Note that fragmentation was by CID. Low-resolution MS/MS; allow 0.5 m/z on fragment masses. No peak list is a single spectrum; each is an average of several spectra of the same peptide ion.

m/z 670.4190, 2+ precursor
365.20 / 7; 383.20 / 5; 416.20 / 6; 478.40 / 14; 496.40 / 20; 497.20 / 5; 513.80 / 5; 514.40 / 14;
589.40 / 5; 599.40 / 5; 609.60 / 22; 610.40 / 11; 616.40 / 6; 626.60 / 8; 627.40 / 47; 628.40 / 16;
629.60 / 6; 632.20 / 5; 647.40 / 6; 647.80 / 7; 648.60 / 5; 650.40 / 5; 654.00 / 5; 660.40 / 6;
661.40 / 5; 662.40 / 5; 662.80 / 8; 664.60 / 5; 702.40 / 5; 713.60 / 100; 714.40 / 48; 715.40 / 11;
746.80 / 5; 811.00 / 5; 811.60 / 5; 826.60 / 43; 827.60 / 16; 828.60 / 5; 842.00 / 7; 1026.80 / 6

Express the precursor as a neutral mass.
1338.823 Da; that is (m/z − 1.00728) times 2.

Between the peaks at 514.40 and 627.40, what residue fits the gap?
Subtraction gives 113.00, which matches the residue mass of leucine or isoleucine (L/I) (113.08).

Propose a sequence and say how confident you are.
SLISLLPSILQR
Probability: 99%

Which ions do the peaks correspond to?
416.20 = y3 +LQR, 616.40 = y5 +SI, 713.60 = y6 +P, 826.60 = y7 +L, 1026.80 = y9 +SL, 514.40 = b5, 627.40 = b6 +L, 811.60 = b8 +PS, 383.20 = b4-H2O, 496.40 = b5-H2O, 609.60 = b6-H2O, 497.20 = b5-H2O 13C, 610.40 = b6-H2O 13C, 628.40 = b6 13C, 714.40 = y6 13C, 827.60 = y7 13C

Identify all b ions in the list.
b5, b6 and b8.

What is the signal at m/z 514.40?
Identity of m/z 514.40: b5 - the first 5 residues (SLISL), charge 1+.